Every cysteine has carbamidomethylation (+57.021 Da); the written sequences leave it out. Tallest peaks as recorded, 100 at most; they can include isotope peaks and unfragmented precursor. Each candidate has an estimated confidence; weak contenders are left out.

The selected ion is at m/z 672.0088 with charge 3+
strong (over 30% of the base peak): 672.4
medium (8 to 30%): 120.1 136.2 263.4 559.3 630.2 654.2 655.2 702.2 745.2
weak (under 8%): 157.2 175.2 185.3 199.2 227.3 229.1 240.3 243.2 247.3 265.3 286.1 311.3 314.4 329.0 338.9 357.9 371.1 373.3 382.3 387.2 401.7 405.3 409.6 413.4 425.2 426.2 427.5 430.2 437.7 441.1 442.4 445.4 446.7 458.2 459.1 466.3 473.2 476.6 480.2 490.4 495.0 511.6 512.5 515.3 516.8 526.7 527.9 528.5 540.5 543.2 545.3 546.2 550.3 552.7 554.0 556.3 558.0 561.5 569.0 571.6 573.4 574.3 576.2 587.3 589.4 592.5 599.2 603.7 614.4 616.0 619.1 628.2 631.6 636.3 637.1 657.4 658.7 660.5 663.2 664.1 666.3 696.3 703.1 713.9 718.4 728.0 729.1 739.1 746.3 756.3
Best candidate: ALEQFLQEYFDGNLK[Carbamyl]R
Confidence in the match: fairly high
Modified residues: carbamylation on K15
Calculated monoisotopic mass: 2012.9956 Da
Precursor mass error: +4.5 ppm
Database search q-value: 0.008
Protein's organism: Mus musculus
Order not shown by the fragments: A1-L6, Q7-E8, Y9-F10, G12-N13, L14-R16
Fragment assignments: 329.0: y2-NH3; 441.1: y3-H2O; 459.1: y3; 480.2: b8++; 527.9: y8++; 630.2: y5; 702.2: b6; 703.1: b6 M+1; 745.2: y6; 746.3: y6 M+1

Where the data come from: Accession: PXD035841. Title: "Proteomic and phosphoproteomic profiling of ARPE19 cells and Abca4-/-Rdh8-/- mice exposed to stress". Species listed for the study: Homo sapiens and Mus musculus. Conditions of this sample: genotype: Abca4-/-Rdh8-/- double knockout; material: retina. Protease used: trypsin. Instrument: Orbitrap Fusion Lumos (fragmentation by HCD). MS2 resolution: low (0.5 m/z tolerance).